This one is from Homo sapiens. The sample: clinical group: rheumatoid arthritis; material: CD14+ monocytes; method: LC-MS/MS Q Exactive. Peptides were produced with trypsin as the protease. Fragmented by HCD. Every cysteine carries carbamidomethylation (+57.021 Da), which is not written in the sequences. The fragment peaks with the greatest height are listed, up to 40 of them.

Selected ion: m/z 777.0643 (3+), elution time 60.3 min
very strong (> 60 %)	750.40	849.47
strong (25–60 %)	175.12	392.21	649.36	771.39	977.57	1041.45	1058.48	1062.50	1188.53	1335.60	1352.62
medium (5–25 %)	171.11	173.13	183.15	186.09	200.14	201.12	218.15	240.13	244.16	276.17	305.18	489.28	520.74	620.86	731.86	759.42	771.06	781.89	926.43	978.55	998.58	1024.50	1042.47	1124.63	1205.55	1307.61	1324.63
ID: QGSTQGRLDDFFKVTGSLSSAK, strong, 90%
Modifications: none | Elemental formula: C100H161N29O35 | Mass error: +0.0 ppm | Explained intensity: 78% | Protein: Flap endonuclease 1 (FEN1, P39748) | Neutral mass: 2328.171 Da
Assignments:
b2	186.09
y2-H2O	200.14
y2-NH3	201.12
y2	218.15
int FK	276.17
y3	305.18
y4	392.21
y10^2+	489.28
b10-H2O^2+	520.74
y7	649.36
b13-H2O^2+	731.86
y8	750.40
precursor-H2O^3+	771.06
precursor-NH3^3+	771.39
b14-NH3^2+	781.89
y9	849.47
b9-NH3	926.43
y10	977.57
b10-NH3	1041.45
b10	1058.48
y11	1124.63
b11-NH3	1188.53
b11	1205.55
a12	1324.63
b12-NH3	1335.60
b12	1352.62